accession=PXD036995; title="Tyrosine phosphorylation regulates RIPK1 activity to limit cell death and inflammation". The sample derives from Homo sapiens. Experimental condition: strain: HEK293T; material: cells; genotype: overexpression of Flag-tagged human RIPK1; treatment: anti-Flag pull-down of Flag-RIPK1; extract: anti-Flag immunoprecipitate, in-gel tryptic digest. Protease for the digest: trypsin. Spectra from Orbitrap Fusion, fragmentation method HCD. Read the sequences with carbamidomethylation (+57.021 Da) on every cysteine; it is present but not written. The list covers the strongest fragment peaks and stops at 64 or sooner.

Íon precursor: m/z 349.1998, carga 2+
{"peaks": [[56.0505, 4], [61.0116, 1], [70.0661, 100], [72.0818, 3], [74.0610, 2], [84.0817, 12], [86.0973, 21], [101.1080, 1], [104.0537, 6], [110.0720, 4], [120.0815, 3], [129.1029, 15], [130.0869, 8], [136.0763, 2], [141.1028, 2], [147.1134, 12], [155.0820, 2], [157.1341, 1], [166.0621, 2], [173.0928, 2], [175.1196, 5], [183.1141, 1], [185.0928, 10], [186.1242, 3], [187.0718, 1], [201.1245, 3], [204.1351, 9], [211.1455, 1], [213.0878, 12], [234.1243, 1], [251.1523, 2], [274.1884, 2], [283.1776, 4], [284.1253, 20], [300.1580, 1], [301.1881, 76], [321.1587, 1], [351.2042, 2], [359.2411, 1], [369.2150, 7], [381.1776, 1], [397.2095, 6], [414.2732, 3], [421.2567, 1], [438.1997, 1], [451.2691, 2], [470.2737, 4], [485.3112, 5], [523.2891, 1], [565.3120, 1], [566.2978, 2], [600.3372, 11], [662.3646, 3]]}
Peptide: PDAIPGK
Match confidence: 99%
Next best: none
Calculated mass: 696.3806 Da | Explained intensity: 83% | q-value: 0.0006 | From protein: Fatty acid synthase (FASN, P49327) | Precursor neutral mass: 696.385 Da | Peptide ends: one end was not made by the enzyme
Annotation: {"70.0661": "P immonium", "301.1881": "y3", "86.0973": "L/I immonium", "284.1253": "b3", "129.1029": "y1-H2O", "84.0817": "K-NH3 immonium", "147.1134": "y1", "213.0878": "b2", "600.3372": "y6", "185.0928": "a2", "204.1351": "y2", "130.0869": "y1-NH3", "369.2150": "a4", "397.2095": "b4", "485.3112": "y5", "283.1776": "y3-H2O", "414.2732": "y4", "186.1242": "y2-H2O", "155.0820": "internal PG", "187.0718": "internal DA", "300.1580": "internal DAI", "101.1080": "K immonium", "211.1455": "internal IP"}